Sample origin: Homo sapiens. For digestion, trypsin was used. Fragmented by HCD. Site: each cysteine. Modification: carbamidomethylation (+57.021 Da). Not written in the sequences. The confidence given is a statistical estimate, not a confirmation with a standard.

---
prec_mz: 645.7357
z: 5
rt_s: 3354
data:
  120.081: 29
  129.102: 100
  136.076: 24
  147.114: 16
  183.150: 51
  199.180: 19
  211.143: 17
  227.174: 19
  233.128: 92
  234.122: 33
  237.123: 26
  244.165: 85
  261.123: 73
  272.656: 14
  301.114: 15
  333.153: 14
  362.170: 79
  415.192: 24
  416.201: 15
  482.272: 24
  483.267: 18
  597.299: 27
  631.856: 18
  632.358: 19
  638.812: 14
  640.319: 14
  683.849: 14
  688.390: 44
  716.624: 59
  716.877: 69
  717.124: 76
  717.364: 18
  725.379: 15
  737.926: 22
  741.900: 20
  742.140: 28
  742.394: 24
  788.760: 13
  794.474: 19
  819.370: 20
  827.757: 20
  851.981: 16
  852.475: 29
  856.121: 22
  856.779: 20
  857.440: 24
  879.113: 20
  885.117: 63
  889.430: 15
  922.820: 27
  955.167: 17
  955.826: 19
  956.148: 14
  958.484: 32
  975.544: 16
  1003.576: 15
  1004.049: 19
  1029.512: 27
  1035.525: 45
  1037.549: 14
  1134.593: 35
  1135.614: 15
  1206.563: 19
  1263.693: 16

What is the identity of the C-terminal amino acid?
Lysine (K)

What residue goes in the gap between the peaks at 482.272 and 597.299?
The distance between the peaks is 115.027, which fits the residue mass of aspartate (D), 115.027.

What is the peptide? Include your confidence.
PYTPISSDDDKGFVDLVIKVYFKDTHPK, 99%

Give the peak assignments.
120.081	immonium F
129.102	y1-18
136.076	immonium Y
147.114	y1
183.150	PI-28 internal
211.143	PI internal
233.128	a2
244.165	y2
261.123	b2
362.170	b3
482.272	y4
597.299	y5
631.856	y10^2
632.358	y10^2 isotope
688.390	y11^2
737.926	y12^2
788.760	y20^3
794.474	y13^2
819.370	b15^2
851.981	y14^2
852.475	y14^2 isotope
856.121	y22^3
885.117	y23^3
922.820	y24^3
955.167	y25^3
1035.525	y8
1134.593	y9